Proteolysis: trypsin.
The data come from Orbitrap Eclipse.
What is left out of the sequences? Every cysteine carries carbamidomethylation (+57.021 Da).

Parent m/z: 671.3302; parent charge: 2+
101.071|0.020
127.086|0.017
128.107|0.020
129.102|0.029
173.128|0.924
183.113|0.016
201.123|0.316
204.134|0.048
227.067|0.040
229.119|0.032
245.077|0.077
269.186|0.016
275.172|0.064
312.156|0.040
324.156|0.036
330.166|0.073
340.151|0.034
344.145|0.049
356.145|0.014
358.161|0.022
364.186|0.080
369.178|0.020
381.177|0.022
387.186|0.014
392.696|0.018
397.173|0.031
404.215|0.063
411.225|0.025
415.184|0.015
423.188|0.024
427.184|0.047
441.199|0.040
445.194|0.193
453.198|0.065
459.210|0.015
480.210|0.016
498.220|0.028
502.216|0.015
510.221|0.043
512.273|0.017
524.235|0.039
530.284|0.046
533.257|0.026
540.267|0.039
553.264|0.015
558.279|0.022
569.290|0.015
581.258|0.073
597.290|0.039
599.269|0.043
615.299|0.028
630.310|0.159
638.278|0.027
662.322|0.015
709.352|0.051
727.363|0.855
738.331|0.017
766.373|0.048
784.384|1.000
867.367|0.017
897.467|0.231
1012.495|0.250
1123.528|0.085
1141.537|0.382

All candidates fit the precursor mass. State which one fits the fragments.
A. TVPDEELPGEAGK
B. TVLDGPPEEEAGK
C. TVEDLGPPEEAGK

Pick C, TVEDLGPPEEAGK. Tally of matched b and y ions: 7 for A, 6 for B and 17 for C.

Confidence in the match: very high
Marked peaks:
| m/z | ion |
|---|---|
| 129.102 | y1-H2O |
| 173.128 | a2 |
| 183.113 | b2-H2O |
| 201.123 | b2 |
| 204.134 | y2 |
| 227.067 | internal-ED-H2O |
| 229.119 | internal-VE |
| 245.077 | internal-ED |
| 275.172 | y3 |
| 312.156 | b3-H2O |
| 324.156 | internal-PPE |
| 330.166 | b3 |
| 340.151 | internal-EDL-H2O |
| 344.145 | internal-VED |
| 356.145 | internal-PEE |
| 358.161 | internal-EDL |
| 364.186 | y7++ |
| 381.177 | internal-GPPE |
| 387.186 | y4-NH3 |
| 392.696 | y8++ |
| 404.215 | y4 |
| 415.184 | internal-EDLG |
| 427.184 | b4-H2O |
| 445.194 | b4 |
| 453.198 | internal-PPEE |
| 524.235 | internal-PPEEA |
| 530.284 | a5 |
| 533.257 | y5 |
| 540.267 | b5-H2O |
| 558.279 | b5 |
| 581.258 | internal-PPEEAG |
| 597.290 | b6-H2O |
| 615.299 | b6 |
| 630.310 | y6 |
| 662.322 | precursor-H2O++ |
| 709.352 | y7-H2O |
| 727.363 | y7 |
| 766.373 | y8-H2O |
| 784.384 | y8 |
| 897.467 | y9 |
| 1012.495 | y10 |
| 1123.528 | y11-H2O |
| 1141.537 | y11 |